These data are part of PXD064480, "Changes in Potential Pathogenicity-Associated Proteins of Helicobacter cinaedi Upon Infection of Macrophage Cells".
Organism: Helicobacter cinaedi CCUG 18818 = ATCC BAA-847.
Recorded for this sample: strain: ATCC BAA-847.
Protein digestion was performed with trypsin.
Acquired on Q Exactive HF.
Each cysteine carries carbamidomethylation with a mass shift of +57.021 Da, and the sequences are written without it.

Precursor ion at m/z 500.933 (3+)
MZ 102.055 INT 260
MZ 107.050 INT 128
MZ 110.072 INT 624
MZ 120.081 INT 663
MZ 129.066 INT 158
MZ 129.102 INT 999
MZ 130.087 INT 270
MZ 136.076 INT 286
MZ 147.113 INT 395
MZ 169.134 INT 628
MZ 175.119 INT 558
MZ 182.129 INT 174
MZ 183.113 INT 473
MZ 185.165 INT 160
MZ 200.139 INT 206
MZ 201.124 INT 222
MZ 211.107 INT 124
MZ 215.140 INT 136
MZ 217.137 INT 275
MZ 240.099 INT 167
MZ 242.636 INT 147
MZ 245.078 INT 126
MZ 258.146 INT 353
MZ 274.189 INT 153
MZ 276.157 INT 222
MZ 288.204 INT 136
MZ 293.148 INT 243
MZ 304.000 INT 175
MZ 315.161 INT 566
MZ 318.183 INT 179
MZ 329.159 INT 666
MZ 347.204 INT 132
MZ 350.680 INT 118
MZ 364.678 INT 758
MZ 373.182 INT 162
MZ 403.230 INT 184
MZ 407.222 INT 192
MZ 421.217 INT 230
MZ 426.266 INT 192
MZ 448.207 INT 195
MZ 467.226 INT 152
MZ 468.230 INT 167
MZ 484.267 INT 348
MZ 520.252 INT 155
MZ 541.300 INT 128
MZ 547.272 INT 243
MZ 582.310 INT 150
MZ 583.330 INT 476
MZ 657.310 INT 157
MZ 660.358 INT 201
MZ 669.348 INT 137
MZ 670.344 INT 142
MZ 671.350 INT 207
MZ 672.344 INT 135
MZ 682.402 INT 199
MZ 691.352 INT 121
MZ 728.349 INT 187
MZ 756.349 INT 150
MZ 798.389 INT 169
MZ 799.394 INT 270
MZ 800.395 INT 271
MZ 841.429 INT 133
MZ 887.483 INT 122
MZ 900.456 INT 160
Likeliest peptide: TRDFHAIIVGDEK
Certainty: very strong, 99%
Alternatives: none close
Modified residues: none
Molecular formula: C66H105N19O21
Monoisotopic mass: 1499.7732 Da
Intensity explained: 41%
Backbone bonds with an ion: 9 of 12
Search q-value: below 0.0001
Taxon: Helicobacter cinaedi
Residues whose order the peaks leave open: T1-D3, G10-D11
Ion assignments: immonium E at 102.055; immonium H at 110.072; immonium F at 120.081; y1-H2O at 129.102; y1-NH3 at 130.087; y1 at 147.113; y2-H2O at 258.146; y2 at 276.157; b5^2+ at 329.159; b6^2+ at 364.678; b3 at 373.182; b7^2+ at 421.217; y4 at 448.207; b4 at 520.252; y5 at 547.272; b5 at 657.310; y6 at 660.358; b6 at 728.349; b7 at 841.429